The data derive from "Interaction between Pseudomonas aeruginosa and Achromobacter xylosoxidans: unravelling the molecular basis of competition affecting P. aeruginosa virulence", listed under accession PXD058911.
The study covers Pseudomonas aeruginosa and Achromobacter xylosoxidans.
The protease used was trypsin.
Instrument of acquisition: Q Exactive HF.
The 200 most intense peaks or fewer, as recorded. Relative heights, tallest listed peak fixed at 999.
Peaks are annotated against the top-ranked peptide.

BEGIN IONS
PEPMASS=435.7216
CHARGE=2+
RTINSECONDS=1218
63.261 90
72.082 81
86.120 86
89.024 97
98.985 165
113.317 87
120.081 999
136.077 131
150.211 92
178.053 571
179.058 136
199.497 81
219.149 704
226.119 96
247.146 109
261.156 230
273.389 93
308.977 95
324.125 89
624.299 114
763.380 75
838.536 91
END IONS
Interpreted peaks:
72.08,imm. V
120.08,imm. F
136.08,imm. Y
219.15,a(2)
247.15,b(2)
261.16,y(2)
624.30,y(5)
First choice: FVEAYNK
Confidence: 0.60
Not ruled out: -
Neutral mass: 869.429 Da